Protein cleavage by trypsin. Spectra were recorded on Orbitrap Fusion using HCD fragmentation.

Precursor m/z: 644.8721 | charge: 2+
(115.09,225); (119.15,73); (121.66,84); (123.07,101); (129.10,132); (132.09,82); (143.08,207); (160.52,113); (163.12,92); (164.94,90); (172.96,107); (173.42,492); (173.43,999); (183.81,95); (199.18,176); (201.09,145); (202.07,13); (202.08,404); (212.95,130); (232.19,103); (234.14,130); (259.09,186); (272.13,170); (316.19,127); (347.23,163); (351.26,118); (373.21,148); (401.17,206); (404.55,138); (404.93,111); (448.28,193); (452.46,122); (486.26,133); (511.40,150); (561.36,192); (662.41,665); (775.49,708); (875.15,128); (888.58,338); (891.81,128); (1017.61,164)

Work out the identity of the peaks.
115.09 = a2; 129.10 = y1-H2O; 143.08 = b2; 201.09 = int(AE); 234.14 = y2; 259.09 = int(EE); 272.13 = b3; 316.19 = int(TLT); 347.23 = y3; 401.17 = b4; 448.28 = y4; 561.36 = y5; 662.41 = y6; 775.49 = y7; 888.58 = y8; 1017.61 = y9

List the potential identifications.
AAEELLTLTLSK, almost certain

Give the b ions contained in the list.
b2, b3 and b4.

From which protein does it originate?
Enigma LIM domain protein-like (pdlim7, B5DGH1, Salmo salar), residues 72 to 83.

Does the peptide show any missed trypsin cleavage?
Zero.

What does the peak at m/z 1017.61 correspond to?
m/z 1017.61 is assigned as y9, that is, the last 9 residues (ELLTLTLSK), charge 1+.